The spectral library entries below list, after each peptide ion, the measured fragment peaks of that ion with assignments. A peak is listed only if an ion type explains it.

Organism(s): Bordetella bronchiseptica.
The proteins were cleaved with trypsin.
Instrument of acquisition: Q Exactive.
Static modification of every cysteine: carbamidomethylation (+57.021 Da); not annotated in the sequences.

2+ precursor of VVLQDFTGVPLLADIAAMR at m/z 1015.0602
101.071:5% (immonium Q), 120.081:5% (immonium F), 171.149:20% (a2), 175.119:11% (y1), 183.149:2% (internal PL-CO),
185.165:2% (internal VL-CO), 199.144:34% (b2), 211.144:4% (internal PL), 213.159:3% (internal VL), 242.149:16% (internal LQ),
244.092:11% (internal QD), 258.144:2% (internal TGV), 263.102:4% (internal DF), 306.161:3% (y2), 312.227:7% (b3),
324.227:2% (internal PLL), 341.217:4% (internal VLQ), 346.139:3% (internal DFT-H2O), 357.176:21% (internal LQD), 364.149:3% (internal DFT),
377.198:3% (y3), 391.160:5% (internal QDF), 395.264:2% (internal PLLA), 405.212:2% (internal FTGV), 421.170:3% (internal DFTG),
440.286:2% (b4), 448.233:6% (y4), 510.292:6% (internal PLLAD), 555.314:5% (b5), 561.317:25% (y5),
676.343:5% (y6), 747.379:7% (y7), 973.547:2% (y9), 1053.581:2% (y10-NH3), 1070.601:100% (y10),
1226.692:24% (y12), 1327.740:19% (y13), 1474.806:9% (y14), 1589.833:9% (y15), 1717.887:2% (y16)
P(correct): 99%

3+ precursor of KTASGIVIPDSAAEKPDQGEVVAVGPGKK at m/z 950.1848
101.108:4% (a1), 102.055:4% (immonium E), 129.103:100% (y1-H2O), 147.113:7% (y1), 185.164:3% (internal IV-CO),
186.124:6% (internal GK), 201.086:4% (internal AE), 213.087:4% (internal PD), 213.160:4% (internal IV), 230.114:4% (internal SAA),
230.149:8% (b2), 240.134:13% (internal EK-H2O), 258.145:8% (internal EK), 270.180:4% (internal GIV), 275.206:4% (y2),
283.176:15% (b3-H2O), 300.119:7% (internal PDS), 301.187:9% (b3), 329.182:9% (internal AEK), 340.200:7% (internal GPGK),
357.213:7% (internal SGIV), 370.210:5% (b4-H2O), 429.281:11% (y4), 442.195:6% (internal PDSAA), 486.303:34% (y5),
530.325:5% (a6), 540.319:4% (b6-H2O), 558.324:16% (b6), 571.237:12% (internal PDSAAE), 585.373:9% (y6),
626.277:4% (internal PDQGEV), 656.408:11% (y7), 657.399:22% (b7), 690.873:4% (y14 2+), 755.474:7% (y8),
770.477:38% (b8), 982.554:4% (b10), 1040.036:7% (y21 2+), 1041.586:4% (a11), 1069.582:4% (b11),
1168.670:5% (y12), 1211.647:4% (b13), 1340.696:8% (b14), 1380.755:37% (y14), 1508.834:4% (y15),
2079.035:5% (y21)
P(correct): 99%

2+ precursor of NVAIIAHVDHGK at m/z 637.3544
101.108:8% (immonium K), 110.072:92% (immonium H), 129.102:97% (y1-H2O), 130.087:29% (y1-NH3), 147.113:60% (y1),
186.124:100% (a2), 204.135:16% (y2), 214.119:98% (b2), 285.156:74% (b3), 341.191:27% (y3),
456.224:19% (y4), 555.291:8% (y5), 692.345:21% (y6), 763.388:36% (y7), 876.473:30% (y8),
989.559:10% (y9), 1060.593:29% (y10)
P(correct): 99%

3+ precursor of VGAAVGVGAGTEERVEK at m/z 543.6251
102.055:14% (immonium E), 112.087:9% (immonium R-NH3), 129.103:97% (a2), 130.086:17% (y1-NH3), 147.113:39% (y1),
157.097:100% (b2), 200.103:35% (internal GAA), 214.119:21% (internal GVG), 228.134:100% (b3), 271.177:29% (a4),
285.155:12% (internal GVGA), 299.173:33% (b4), 327.203:13% (internal AVGV), 789.410:12% (y6), 947.475:33% (y8),
1018.514:15% (y9), 1075.536:52% (y10), 1231.621:19% (y12)
P(correct): 99%

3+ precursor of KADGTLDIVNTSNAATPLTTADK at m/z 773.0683
129.102:99% (y1-H2O), 130.087:14% (y1-NH3), 147.113:43% (y1), 262.141:15% (y2), 273.118:15% (internal SNA),
312.192:20% (internal TPL), 315.167:27% (b3), 434.225:27% (y4), 535.274:44% (y5), 599.305:25% (b12-H2O 2+),
701.344:75% (b7), 745.408:100% (y7), 796.425:15% (b8-H2O), 814.427:63% (b8), 846.458:51% (y8),
913.505:52% (b9), 988.532:15% (y10), 1027.545:18% (b10), 1102.576:28% (y11)
P(correct): 99%